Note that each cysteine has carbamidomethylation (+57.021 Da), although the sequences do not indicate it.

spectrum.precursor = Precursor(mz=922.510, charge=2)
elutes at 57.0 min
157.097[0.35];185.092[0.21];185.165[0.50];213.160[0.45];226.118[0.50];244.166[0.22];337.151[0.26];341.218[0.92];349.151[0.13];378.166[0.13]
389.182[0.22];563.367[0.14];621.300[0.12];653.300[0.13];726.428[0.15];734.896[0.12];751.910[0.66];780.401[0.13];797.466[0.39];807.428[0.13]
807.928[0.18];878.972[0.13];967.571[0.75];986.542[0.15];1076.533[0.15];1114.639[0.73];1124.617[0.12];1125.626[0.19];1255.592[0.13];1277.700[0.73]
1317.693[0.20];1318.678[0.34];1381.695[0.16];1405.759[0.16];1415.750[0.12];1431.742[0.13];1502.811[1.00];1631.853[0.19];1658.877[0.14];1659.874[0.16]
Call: VIEPQYFGLAYLFRK
Assignment confidence: very strong
Modified residues: none | Molecular formula: C91H134N20O21 | Monoisotopic mass: 1843.0032 Da | Share of listed intensity explained: 59% | Protein match: Leucine-rich PPR motif-containing protein, mitochondrial (LRPPRC, P42704) | Location: 1210-1224 | Taxon: Homo sapiens | Order not fixed by the main ion series: V1-I2, G8-L9, L12-K15
Annotated peaks: 185.165 a2 | 213.160 b2 | 226.118 PQ internal | 389.182 PQY internal | 563.367 y4 | 726.428 y5 | 751.910 y12++ | 797.466 y6 | 807.428 y13-H2O++ | 807.928 y13-H2O++ M+1 | 967.571 y8 | 1114.639 y9 | 1277.700 y10 | 1405.759 y11 | 1502.811 y12 | 1631.853 y13

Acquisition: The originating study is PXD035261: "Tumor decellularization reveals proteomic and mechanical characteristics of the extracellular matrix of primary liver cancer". The analysed material came from Homo sapiens. The proteins had been digested by trypsin. MS2 spectra: HCD, acquired on Orbitrap Fusion Lumos.